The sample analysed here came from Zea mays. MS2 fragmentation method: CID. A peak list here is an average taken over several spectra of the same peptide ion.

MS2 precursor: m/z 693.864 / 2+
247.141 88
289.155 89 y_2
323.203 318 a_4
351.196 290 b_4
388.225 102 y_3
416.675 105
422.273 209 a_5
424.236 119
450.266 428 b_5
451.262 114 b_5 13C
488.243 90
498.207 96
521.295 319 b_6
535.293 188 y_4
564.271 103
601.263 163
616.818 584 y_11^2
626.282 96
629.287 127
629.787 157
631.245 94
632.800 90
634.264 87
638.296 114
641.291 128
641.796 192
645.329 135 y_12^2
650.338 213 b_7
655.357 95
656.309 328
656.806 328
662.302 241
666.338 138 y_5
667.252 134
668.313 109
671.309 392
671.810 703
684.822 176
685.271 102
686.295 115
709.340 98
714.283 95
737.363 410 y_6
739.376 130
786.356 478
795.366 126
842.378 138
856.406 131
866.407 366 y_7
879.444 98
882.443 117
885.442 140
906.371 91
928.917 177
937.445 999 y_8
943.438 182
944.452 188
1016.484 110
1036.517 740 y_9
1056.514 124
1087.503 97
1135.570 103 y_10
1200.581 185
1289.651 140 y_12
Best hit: PGPVVAEAMFVNR, 99%
Calculated monoisotopic mass: 1385.7126 Da; Share of listed intensity explained: 45%; Residues whose order the peaks leave open: N12-R13